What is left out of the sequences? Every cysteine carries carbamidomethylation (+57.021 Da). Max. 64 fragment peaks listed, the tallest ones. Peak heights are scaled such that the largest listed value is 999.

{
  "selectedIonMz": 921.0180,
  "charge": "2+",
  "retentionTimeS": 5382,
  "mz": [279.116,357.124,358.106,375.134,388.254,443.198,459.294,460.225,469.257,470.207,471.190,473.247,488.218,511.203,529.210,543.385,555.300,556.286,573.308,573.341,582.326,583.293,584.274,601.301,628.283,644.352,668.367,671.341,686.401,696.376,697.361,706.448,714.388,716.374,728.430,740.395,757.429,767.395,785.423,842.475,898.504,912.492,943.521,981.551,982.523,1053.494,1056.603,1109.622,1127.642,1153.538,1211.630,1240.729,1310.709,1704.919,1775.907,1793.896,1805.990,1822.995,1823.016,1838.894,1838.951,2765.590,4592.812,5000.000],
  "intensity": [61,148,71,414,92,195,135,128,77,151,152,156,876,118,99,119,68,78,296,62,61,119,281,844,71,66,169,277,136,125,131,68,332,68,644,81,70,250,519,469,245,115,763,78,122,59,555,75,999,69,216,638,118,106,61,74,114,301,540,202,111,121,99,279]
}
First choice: QMDLIIALTNPTAALQK, probability 99%
Calculated monoisotopic mass: 1840.0128 Da
Error: +4.7 ppm
Intensity explained: 67%
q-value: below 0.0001
Measured neutral mass: 1840.021 Da
Residues the ladder does not order: Q1-D3, P11-A13, L15-K17
Assigned peaks:
1127.64 → y11+
488.22 → b4+
601.30 → b5+
943.52 → y9+
728.43 → y7+
1240.73 → y12+
1056.60 → y10+
785.42 → b7+
842.48 → y8+
375.13 → b3+
714.39 → b6+
573.31 → a5+
584.27 → b5-NH3+
898.50 → b8+
471.19 → b4-NH3+
470.21 → b4-H2O+
357.12 → b3-H2O+
459.29 → y4+
697.36 → b6-NH3+
460.23 → a4+
696.38 → b6-H2O+
982.52 → b9-NH3+
583.29 → b5-H2O+
912.49 → prec-NH3++
388.25 → y3+
981.55 → b9-H2O+
1109.62 → y11-H2O+
358.11 → b3-NH3+
757.43 → a7+
582.33 → PTAALQ internal
Likely interfering peptide: MFSYVNDEFYGLLIK (2+), giving b2+ 279.12, b4+ 529.21, y5+ 543.39, b5+ 628.28, y6+ 706.45, y10+ 1211.63

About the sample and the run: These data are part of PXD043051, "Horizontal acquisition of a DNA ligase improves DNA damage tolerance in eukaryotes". Species sampled: Adineta vaga. Experimental condition: material: whole animal soluble protein extract. Protease for the digest: trypsin. Acquisition instrument: timsTOF Pro.